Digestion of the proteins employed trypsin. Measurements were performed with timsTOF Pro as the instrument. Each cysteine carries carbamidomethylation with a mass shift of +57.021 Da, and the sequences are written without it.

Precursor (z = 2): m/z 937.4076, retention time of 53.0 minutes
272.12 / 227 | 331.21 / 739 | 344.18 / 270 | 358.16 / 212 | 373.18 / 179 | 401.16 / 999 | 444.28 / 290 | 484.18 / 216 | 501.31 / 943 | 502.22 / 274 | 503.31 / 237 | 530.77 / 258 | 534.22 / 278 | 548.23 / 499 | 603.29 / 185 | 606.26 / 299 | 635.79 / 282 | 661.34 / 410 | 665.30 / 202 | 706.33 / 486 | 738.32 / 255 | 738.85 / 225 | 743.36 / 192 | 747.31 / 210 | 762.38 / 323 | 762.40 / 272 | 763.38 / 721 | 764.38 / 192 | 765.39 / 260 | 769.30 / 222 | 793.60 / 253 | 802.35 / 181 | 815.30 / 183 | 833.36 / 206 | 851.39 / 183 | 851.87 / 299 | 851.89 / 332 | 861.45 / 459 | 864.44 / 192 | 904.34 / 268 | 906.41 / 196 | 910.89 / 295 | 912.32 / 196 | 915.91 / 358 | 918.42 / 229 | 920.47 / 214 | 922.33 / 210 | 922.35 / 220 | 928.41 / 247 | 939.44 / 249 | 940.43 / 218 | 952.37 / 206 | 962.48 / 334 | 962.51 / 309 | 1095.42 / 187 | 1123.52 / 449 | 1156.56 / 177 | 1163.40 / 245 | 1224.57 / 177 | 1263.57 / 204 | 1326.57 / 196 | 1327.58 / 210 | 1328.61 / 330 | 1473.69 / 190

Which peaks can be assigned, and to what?
331.21,y3+
444.28,y4+
501.31,y5+
661.34,y6+
762.40,y7+
861.45,y8+
962.51,y9+
1326.57,y12+
1473.69,y13+
851.39,y15++
272.12,b2+
401.16,b3+
548.23,b4+
912.32,b7+
373.18,a3+
928.41,precursor-H2O++
851.89,y15++ isotope
1327.58,y12+ isotope

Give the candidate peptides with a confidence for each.
(carb)-EVEFGM(ox)CTVTCGIGVR
Probability correct: 0.90

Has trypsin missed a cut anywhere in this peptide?
Zero missed sites.